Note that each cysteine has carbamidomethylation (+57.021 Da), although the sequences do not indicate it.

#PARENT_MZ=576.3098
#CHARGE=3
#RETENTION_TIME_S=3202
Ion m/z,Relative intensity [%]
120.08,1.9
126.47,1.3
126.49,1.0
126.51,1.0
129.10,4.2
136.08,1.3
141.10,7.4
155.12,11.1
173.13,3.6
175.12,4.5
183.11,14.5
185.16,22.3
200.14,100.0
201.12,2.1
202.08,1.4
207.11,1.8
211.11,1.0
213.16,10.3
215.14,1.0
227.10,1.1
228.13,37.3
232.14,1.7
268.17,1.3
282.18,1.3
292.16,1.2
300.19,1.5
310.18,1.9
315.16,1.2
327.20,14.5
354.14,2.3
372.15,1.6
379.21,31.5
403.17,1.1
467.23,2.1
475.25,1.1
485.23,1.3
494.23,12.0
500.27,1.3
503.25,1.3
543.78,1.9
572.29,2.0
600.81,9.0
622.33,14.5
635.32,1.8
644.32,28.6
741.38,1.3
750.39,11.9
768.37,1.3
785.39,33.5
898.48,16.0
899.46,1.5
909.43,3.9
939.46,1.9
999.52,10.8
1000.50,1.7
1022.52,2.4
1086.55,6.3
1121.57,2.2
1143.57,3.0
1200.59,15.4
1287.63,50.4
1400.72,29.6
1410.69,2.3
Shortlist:
1. NIVLSGGSTLYKDFGR [99%]
Chemical formula: C77H123N21O24
Theoretical neutral mass: 1725.9050 Da
Precursor error: +1.5 ppm
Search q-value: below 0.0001
Protein: Actin-related protein 3 (SMACR_02441, A0A8S8ZND9)
Taxon: Sordaria macrospora
Measured neutral mass: 1725.908 Da
Stretches of unproven order: N1-I2
Assigned peaks:
120.08 → Imm-F
136.08 → Imm-Y
173.13 → internal LS-CO
175.12 → y1
183.11 → internal LS-H2O
185.16 → internal IV-CO
200.14 → a2
201.12 → internal LS
202.08 → internal SGG
211.11 → b2-NH3
213.16 → internal IV
215.14 → internal TL
228.13 → b2
232.14 → y2
282.18 → internal VLS-H2O
300.19 → internal VLS
310.18 → b3-NH3
327.20 → b3
379.21 → y3
494.23 → y4
500.27 → y8++
543.78 → y9++
572.29 → y10++
600.81 → y11++
622.33 → y5
635.32 → y12-H2O++
644.32 → y12++
741.38 → y14-H2O++
750.39 → y14++
768.37 → y6-NH3
785.39 → y6
898.48 → y7
999.52 → y8
1086.55 → y9
1143.57 → y10
1200.59 → y11
1287.63 → y12
1400.72 → y13

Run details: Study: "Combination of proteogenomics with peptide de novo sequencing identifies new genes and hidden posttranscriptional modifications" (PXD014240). The sample material stems from Sordaria macrospora. Sample conditions: strain: R19027 (wild type); genotype: wild type; genome: PRJNA391581; material: mycelium; time: 7 days; medium: BMM liquid medium; method: trypsin digestion, pH 8. The protease used was trypsin.